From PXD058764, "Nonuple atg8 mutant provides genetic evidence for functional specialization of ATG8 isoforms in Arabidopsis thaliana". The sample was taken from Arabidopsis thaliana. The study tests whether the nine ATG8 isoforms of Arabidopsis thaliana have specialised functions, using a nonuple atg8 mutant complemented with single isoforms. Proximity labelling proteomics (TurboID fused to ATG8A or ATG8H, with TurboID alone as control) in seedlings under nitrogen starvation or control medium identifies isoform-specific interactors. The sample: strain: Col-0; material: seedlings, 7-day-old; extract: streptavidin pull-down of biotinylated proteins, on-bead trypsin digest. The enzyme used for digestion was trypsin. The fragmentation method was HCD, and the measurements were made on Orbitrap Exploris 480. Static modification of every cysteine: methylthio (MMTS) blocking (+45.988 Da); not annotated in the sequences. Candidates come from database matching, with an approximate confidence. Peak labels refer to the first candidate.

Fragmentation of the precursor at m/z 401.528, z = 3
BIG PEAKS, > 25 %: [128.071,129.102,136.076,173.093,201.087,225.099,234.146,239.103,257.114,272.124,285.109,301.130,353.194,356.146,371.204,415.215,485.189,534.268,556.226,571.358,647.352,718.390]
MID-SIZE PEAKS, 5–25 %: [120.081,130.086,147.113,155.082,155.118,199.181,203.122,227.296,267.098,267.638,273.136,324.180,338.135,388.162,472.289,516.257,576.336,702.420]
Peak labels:
y1+ 147.11
y2+ 234.15
y3+ 371.20
y4+ 534.27
y4++ 267.64
y5+ 647.35
y5++ 324.18
y6+ 718.39
b2+ 285.11
b3+ 356.15
b4+ 485.19
b5+ 556.23
y1-H2O+ 129.10
y1-NH3+ 130.09
y3-H2O+ 353.19
y4-H2O+ 516.26
y7-H2O++ 415.22
b2-H2O+ 267.10
b3-H2O+ 338.14
a1+ 128.07
a2+ 257.11
int EA-CO 173.09
int EA 201.09
int HS 225.10
int AEA 272.12
int YH-CO 273.14
int YH 301.13
int YHS 388.16
Y immonium 136.08
Suggested sequence: [+26.0157]-EEAEALYHSK
Match confidence: very likely
Modified residues: an acetaldehyde adduct on the N-terminus | Monoisotopic mass: 1201.5615 Da | Explained intensity: 85% | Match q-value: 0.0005 | From protein: Keratin, type II cytoskeletal 2 epidermal (KRT2, P35908) | Precursor neutral mass: 1201.562 Da